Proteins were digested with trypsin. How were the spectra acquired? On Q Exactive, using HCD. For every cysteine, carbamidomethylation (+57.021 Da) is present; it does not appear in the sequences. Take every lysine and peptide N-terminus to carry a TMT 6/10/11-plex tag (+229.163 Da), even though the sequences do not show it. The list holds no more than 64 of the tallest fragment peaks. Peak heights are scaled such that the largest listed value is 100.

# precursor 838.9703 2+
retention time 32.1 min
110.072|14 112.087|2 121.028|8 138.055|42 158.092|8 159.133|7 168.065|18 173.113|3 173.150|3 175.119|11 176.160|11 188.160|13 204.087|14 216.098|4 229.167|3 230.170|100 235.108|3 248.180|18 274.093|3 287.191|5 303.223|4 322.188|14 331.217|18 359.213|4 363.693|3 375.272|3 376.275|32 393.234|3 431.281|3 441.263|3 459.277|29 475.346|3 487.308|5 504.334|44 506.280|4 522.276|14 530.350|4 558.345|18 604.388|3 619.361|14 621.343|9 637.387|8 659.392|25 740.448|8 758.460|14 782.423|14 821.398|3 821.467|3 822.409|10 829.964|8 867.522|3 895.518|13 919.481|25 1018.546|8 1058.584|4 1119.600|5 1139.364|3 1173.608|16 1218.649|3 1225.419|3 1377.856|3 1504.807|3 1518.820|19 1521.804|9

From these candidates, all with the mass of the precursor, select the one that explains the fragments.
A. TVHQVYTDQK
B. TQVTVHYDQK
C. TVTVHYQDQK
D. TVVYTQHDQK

B

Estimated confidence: 99%
Ions assigned: 110.072 is H immonium, 230.170 is cleaved tag, 303.223 is a1, 331.217 is b1, 376.275 is y1, 431.281 is a2, 441.263 is b2-H2O, 459.277 is b2, 487.308 is y2-NH3, 504.334 is y2, 530.350 is a3, 558.345 is b3, 619.361 is y3, 659.392 is b4, 740.448 is b5-H2O, 758.460 is b5, 782.423 is y4, 829.964 is p-H2O++, 867.522 is a6, 895.518 is b6, 919.481 is y5, 1018.546 is y6, 1058.584 is b7, 1119.600 is y7, 1173.608 is b8